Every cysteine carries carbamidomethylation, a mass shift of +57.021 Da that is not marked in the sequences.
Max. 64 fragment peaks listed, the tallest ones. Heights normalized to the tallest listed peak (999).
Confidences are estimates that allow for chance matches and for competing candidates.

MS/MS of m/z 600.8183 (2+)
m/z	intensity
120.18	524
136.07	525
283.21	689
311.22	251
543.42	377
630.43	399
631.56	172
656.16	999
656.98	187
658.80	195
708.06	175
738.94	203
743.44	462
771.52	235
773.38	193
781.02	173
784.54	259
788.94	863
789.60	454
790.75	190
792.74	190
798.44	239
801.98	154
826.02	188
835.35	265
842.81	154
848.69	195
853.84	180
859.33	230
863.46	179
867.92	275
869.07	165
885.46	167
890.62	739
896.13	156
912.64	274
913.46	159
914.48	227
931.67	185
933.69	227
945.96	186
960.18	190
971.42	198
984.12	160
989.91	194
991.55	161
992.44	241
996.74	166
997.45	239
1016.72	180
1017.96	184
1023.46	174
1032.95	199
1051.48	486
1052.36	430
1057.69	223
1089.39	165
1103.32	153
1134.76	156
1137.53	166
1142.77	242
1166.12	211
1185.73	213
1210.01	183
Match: FYFISPDALK
Estimated confidence: strong
Other possibilities: none
Mods: none; Formula: C60H85N11O15; Monoisotopic mass: 1199.6227 Da; Precursor mass error: -0.5 ppm; Intensity explained: 21%; Backbone bonds with an ion: 4 of 9
Interpreted peaks:
543.42  y5
630.43  y6
743.44  y7
890.62  y8
311.22  b2
283.21  a2
136.07  Y immonium
631.56  y6 M+1

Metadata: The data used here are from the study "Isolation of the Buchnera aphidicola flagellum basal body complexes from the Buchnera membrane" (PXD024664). The sample under study is from Buchnera aphidicola str. APS (Acyrthosiphon pisum). Sample details: strain: APS (symbiont of Acyrthosiphon pisum); material: Buchnera cells isolated from pea aphids; host: Acyrthosiphon pisum line LSR1, 4th instar. Protease used: trypsin. Note that the instrument was Orbitrap Fusion. MS2 resolution: low (0.5 m/z tolerance).